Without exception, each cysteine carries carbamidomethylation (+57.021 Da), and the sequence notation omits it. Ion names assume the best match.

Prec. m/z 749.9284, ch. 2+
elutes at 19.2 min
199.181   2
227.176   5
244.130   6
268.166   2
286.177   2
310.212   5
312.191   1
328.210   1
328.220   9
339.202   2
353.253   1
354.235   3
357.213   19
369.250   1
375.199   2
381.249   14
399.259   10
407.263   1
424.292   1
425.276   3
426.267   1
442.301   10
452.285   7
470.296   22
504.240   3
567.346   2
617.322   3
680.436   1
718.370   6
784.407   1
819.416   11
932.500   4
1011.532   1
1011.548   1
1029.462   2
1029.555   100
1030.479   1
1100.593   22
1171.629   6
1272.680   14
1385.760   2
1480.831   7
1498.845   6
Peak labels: 375.199 y3 +EAR; 504.240 y4 +E; 617.322 y5 +I; 718.370 y6 +T; 819.416 y7 +T; 932.500 y8 +I; 1029.555 y9 +P; 1100.593 y10 +A; 1171.629 y11 +A; 1272.680 y12 +T; 1385.760 y13 +I; 227.176 b2 +LI; 328.220 b3 +T; 399.259 b4 +A; 470.296 b5 +A; 567.346 b6 +P; 680.436 b7 +I; 1011.548 y9-H2O; 310.212 b3-H2O; 381.249 b4-H2O; 452.285 b5-H2O; 199.181 a2; 442.301 a5; 1498.845 prec; 244.130 TAA internal; 268.166 ITA-H2O internal; 286.177 ITA internal; 312.191 PIT internal; 357.213 ITAA internal
Putative IDs: {"LITAAPITTIEEAR": 0.99}
Elemental formula: C66H115N17O22; Calculated monoisotopic mass: 1497.8403 Da; Intensity explained: 92%; Cleavages seen: 11 of 13; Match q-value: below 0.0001; Source protein: Inosine-5'-monophosphate dehydrogenase (guaB, B2UQ38); Residues: 159-172; Order taken from the database: E12-R14

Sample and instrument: The analysed material came from Akkermansia muciniphila ATCC BAA-835. Proteins were digested with trypsin. Spectrometer: timsTOF Pro.